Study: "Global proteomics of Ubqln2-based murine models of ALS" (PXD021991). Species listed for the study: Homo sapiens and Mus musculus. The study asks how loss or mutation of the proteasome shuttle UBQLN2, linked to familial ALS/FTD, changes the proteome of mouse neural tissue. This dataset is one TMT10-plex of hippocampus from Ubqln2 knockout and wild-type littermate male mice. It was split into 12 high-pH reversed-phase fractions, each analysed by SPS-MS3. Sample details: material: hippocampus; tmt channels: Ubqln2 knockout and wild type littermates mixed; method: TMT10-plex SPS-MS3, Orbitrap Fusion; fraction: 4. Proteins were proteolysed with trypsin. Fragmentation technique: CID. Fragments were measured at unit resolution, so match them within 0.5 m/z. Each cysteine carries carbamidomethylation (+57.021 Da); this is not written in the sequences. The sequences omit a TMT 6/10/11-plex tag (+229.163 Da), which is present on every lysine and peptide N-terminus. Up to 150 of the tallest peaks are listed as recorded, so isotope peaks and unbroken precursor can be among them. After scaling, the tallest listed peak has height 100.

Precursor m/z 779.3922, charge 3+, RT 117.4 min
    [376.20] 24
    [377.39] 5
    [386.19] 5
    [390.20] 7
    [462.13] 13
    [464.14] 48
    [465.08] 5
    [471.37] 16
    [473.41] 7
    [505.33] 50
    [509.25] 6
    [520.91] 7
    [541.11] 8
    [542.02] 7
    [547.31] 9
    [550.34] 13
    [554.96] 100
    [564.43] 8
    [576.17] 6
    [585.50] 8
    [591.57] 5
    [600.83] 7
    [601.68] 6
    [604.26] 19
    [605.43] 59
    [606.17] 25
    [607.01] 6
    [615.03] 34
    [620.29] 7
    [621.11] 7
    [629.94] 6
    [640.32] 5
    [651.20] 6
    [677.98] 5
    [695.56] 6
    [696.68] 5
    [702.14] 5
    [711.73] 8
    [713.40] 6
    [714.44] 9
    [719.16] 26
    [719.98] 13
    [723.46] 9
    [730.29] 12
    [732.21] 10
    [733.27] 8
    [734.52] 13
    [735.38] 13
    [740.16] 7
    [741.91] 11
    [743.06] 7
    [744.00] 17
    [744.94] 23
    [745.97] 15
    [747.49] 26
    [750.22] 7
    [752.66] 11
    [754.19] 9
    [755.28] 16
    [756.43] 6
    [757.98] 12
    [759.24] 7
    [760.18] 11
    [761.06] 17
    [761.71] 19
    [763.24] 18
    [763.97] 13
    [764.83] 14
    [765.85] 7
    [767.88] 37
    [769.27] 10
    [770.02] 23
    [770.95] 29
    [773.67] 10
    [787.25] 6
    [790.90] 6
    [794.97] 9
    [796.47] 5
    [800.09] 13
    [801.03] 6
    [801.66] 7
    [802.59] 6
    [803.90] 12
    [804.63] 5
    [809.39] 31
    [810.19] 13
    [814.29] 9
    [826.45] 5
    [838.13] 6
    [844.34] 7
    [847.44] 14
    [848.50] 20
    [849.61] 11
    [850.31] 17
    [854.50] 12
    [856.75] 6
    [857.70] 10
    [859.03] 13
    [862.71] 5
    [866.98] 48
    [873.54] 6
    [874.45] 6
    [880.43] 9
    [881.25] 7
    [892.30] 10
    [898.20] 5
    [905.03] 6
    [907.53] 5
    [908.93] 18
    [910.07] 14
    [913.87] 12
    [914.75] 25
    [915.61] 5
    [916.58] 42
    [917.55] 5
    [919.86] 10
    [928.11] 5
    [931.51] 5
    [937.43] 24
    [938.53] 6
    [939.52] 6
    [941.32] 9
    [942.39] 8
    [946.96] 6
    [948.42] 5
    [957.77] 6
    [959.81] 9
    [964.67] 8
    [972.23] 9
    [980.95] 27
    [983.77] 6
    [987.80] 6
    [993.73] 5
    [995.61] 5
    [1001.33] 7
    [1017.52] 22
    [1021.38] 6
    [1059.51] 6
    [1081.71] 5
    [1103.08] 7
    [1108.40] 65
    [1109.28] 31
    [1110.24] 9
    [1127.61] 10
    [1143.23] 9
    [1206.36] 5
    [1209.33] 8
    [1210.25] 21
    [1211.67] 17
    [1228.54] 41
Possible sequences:
1. LQHDMSWTPYEDVEK (prob. 99%)
PTMs: only the fixed ones | Theoretical neutral mass: 2335.1560 Da | Bonds covered: 10 of 14 | Source protein: Uncharacterized protein C1orf50 homolog (Q5EBG8) | Residues the ladder does not order: L1-D4, P9-Y10
Fragment matches:
y(1): 376.20
y(1) isotope: 377.39
b(2) or b(6)++: 471.37
y(2): 505.33
y(7)++: 554.96
b(7)++: 564.43
y(3): 604.26
y(8)++: 605.43
b(8)++: 615.03
y(4): 719.16
y(4) isotope: 719.98
b(4): 723.46
y(10)++: 741.91
b(10)++: 744.94
prec-H2O+++: 773.67
b(11)++: 809.39
y(5): 848.50
y(5) isotope: 849.61
b(5): 854.50
b(12)++: 866.98
b(13)++: 916.58
b(6): 941.32
b(14)++: 980.95
y(7): 1108.40
y(7) isotope: 1109.28
b(7): 1127.61
b(8): 1228.54